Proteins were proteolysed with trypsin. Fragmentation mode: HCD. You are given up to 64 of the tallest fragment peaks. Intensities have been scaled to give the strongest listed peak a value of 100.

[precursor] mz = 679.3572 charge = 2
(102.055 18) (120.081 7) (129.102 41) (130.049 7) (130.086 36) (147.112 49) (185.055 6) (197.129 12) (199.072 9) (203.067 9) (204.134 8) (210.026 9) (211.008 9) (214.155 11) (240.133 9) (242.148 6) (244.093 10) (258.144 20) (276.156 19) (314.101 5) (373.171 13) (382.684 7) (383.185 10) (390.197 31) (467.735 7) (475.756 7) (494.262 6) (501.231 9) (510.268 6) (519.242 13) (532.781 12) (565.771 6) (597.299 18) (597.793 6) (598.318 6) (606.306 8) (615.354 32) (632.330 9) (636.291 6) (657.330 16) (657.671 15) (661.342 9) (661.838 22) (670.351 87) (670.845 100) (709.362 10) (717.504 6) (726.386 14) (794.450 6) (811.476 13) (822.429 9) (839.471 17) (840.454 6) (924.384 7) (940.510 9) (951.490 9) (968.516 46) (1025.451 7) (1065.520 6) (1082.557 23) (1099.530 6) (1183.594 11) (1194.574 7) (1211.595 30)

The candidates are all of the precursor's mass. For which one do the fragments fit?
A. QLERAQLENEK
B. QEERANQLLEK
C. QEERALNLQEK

A, peptide QLERAQLENEK. Matched b and y fragment ions: 13 for A, 5 for B and 5 for C.

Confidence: confident, 99%
Peak labels:
m/z 147.112: y1
m/z 276.156: y2
m/z 390.197: y3
m/z 519.242: y4
m/z 632.330: y5
m/z 494.262: y8++
m/z 242.148: b2
m/z 726.386: b6
m/z 839.471: b7
m/z 968.516: b8
m/z 1082.557: b9
m/z 1211.595: b10
m/z 606.306: b10++
m/z 129.102: y1-H2O
m/z 130.086: y1-NH3
m/z 258.144: y2-H2O
m/z 373.171: y3-NH3
m/z 501.231: y4-H2O
m/z 1099.530: y9-NH3
m/z 510.268: b4-NH3
m/z 709.362: b6-NH3
m/z 951.490: b8-NH3
m/z 475.756: b8-H2O++
m/z 1065.520: b9-NH3
m/z 532.781: b9-H2O++
m/z 1194.574: b10-NH3
m/z 597.299: b10-H2O++
m/z 597.793: b10-NH3++
m/z 214.155: a2
m/z 811.476: a7
m/z 670.351: precursor-H2O++
m/z 670.845: precursor-NH3++
m/z 244.093: EN internal
m/z 102.055: Imm-E